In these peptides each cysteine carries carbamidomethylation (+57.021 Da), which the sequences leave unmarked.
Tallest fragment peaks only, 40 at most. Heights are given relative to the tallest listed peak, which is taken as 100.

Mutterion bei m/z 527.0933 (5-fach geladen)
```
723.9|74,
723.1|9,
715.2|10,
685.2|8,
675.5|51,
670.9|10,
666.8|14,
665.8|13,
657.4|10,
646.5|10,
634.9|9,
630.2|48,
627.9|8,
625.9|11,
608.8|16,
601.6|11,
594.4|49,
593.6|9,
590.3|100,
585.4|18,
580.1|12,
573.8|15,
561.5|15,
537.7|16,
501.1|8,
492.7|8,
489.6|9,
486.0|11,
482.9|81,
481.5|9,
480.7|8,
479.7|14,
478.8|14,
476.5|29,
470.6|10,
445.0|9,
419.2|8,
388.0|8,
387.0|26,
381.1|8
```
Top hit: DSCRKANKLIPGIGHRIKSRNNP (prob. 0.90)
PTMs: only the fixed ones; Mass error: +0.1 ppm; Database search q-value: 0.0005; Protein match: Probable ATP-citrate synthase subunit 1 (SPBC1703.07, Q9P7W3); Order taken from the database: D1-I10, P11-G12, I13-P23
What each peak is: 646.5 = y11^2+ | 723.9 = y13^2+ | 482.9 = y13^3+ | 670.9 = b12^2+ | 630.2 = b5-NH3

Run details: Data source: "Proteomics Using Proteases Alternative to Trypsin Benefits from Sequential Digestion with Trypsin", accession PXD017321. The sample under study is from Schizosaccharomyces pombe OY26. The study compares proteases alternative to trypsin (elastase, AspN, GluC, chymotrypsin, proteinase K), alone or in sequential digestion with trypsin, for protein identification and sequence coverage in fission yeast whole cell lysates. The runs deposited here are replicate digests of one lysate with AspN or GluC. The sample: strain: oy26; material: whole cell lysate; extract: in-gel digest with AspN. The digest was prepared with Asp-N. Instrument used: LTQ Orbitrap Elite. Fragmentation used: CID. Expect fragment mass errors of up to 0.5 m/z.